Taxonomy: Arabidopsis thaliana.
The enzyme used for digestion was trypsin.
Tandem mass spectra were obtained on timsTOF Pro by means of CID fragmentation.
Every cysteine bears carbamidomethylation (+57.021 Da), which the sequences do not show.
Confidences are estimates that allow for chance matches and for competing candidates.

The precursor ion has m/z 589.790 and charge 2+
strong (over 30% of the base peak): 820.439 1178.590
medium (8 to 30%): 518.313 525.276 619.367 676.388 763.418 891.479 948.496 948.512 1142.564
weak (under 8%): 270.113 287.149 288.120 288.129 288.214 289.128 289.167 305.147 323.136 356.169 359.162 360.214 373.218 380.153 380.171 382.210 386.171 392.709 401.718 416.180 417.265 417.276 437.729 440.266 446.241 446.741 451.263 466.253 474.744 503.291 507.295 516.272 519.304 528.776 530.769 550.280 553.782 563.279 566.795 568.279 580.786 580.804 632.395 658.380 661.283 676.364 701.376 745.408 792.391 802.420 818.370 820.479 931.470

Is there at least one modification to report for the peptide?
Yes, it bears acetylation on the N-terminus.

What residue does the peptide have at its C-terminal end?
That is arginine (R).

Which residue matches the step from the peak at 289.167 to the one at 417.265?
Gap: 128.098 | Match: lysine (K) | Residue mass: 128.095

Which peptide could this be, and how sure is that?
(ac)-STGAGSGTTKGGR
Reliability: high, 99%

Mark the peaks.
289.17	y3
417.27	y4
518.31	y5
619.37	y6
676.36	y7
763.42	y8
382.21	y8^2
820.44	y9
891.48	y10
446.24	y10^2
948.50	y11
474.74	y11^2
525.28	y12^2
288.12	b3
359.16	b4
416.18	b5
661.28	b8
658.38	y7-18
745.41	y8-18
802.42	y9-18
401.72	y9-18^2
437.73	y10-17^2
931.47	y11-17
516.27	y12-18^2
270.11	b3-18
580.79	p-18^2
1178.59	p

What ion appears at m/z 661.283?
The signal at m/z 661.283 is annotated b8: the first 8 residues (STGAGSGT), charge 1+.

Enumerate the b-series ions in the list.
b3, b4, b5 and b8.

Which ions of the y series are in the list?
y3, y4, y5, y6, y7, y8, y9, y10, y11 and y12.

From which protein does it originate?
Probable histone H2AXa (At1g08880, O04848), residues 2 to 14.